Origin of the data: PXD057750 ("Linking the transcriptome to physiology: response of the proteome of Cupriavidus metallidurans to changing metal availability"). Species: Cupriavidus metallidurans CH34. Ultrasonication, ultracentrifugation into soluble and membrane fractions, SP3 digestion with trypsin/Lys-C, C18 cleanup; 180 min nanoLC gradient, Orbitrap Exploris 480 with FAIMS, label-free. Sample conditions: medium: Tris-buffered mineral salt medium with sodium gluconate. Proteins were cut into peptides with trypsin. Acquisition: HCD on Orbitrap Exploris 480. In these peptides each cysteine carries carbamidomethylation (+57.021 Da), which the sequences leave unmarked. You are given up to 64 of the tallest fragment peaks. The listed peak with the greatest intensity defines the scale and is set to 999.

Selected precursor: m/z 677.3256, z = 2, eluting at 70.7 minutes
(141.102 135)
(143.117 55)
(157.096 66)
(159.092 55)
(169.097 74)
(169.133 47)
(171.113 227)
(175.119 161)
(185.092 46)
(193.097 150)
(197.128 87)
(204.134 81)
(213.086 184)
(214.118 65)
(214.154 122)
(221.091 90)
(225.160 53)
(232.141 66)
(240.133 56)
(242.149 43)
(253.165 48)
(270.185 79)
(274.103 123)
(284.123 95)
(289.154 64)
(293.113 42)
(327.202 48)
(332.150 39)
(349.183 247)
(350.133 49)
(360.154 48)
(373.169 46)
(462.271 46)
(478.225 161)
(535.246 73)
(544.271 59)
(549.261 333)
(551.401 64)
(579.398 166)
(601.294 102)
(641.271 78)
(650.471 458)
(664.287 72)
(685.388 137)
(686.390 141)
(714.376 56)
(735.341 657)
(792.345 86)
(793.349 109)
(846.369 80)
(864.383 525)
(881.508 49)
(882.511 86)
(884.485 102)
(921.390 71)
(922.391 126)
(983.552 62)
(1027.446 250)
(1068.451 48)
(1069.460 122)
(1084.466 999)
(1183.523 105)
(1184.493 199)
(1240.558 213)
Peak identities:
a2: 143.12
internal GV: 157.10
immonium W: 159.09
b2: 171.11
y1: 175.12
internal GY-CO: 193.10
internal GVG: 214.12
internal GY: 221.09
internal YE: 293.11
b4: 327.20
y3: 349.18
internal GYE: 350.13
y4: 478.23
y5: 549.26
b6-H2O: 601.29
y6: 735.34
y7-H2O: 846.37
y7: 864.38
y8: 1027.45
y9: 1084.47
y11: 1240.56
First choice: LGVGYEWAESSR (99%)
Precursor error: +0.4 ppm
Matched intensity: 53%
Backbone bonds with an ion: 10 of 11
Protein's organism: Cupriavidus metallidurans
Neutral mass: 1352.637 Da
Residues the ladder does not order: none